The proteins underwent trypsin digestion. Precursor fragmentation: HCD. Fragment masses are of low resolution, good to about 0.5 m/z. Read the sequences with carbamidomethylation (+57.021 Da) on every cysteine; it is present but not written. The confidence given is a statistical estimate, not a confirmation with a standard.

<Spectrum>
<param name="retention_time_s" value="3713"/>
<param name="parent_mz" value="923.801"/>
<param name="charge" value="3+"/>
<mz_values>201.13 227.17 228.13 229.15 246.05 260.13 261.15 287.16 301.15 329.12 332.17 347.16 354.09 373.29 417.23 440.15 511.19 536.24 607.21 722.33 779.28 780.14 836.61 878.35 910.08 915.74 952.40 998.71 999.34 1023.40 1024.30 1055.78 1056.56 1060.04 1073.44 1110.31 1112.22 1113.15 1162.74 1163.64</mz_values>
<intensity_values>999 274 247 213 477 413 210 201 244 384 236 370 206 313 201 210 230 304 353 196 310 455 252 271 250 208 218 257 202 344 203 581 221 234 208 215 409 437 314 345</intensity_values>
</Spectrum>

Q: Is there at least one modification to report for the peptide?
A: No reportable modification.

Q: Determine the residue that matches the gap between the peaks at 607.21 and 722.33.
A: Measured gap 115.12 versus residue mass 115.03: a match to aspartate (D).

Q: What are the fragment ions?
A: y2 (260.13) | y3 (373.29) | y4 (536.24) | y5 (607.21) | y6 (722.33) | y9 (1023.40) | y17++ (998.71) | y18++ (1055.78) | y19++ (1112.22) | y20++ (1162.74) | b2 (201.13) | b3 (332.17) | b10 (1163.64) | b19-NH3++ or b19-H2O++ (1073.44) | y9 iso1 (1024.30)

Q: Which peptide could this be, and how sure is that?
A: SIMNTLNFLESHYPVTAEDAYLLK - 99%